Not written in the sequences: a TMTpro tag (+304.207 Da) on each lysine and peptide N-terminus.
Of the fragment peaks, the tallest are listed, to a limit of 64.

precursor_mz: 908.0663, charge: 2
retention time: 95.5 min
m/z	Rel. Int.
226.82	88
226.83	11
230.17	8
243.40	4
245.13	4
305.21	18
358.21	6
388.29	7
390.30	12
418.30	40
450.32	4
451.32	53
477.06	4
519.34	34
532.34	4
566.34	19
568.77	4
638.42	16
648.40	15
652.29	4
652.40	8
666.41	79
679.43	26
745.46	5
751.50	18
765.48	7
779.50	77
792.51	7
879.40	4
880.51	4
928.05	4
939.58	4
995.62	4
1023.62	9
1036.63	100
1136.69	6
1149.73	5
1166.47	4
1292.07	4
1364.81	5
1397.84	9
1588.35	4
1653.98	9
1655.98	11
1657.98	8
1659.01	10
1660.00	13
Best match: LTFIPFILDK (very strong, 99%)
Modifications: only the fixed ones; Calculated monoisotopic mass: 1814.1203 Da; Error: -1.2 ppm; Species: Bdellovibrio bacteriovorus; Measured neutral mass: 1814.118 Da
Identified fragments: 451.32 is y1 +K | 566.34 is y2 +D | 679.43 is y3 +L | 792.51 is y4 +I | 939.58 is y5 +F | 1036.63 is y6 +P | 1149.73 is y7 +I | 1397.84 is y9 +TF | 418.30 is b1 +L | 519.34 is b2 +T | 666.41 is b3 +F | 779.50 is b4 +I | 1023.62 is b6 +PF | 1364.81 is b9 +ILD | 648.40 is b3-H2O | 390.30 is a1 | 638.42 is a3 | 751.50 is a4 | 995.62 is a6 | 245.13 is int PF | 358.21 is int FIP | 305.21 is intact tag

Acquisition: Organism of origin: Bdellovibrio bacteriovorus HD100. The sample: strain: HD100 and K-12 MG1655; material: cell pellet; genotype: wild type; medium: Ca/HEPES buffer. The enzyme used for digestion was trypsin. The measurements were made on Orbitrap Fusion Lumos.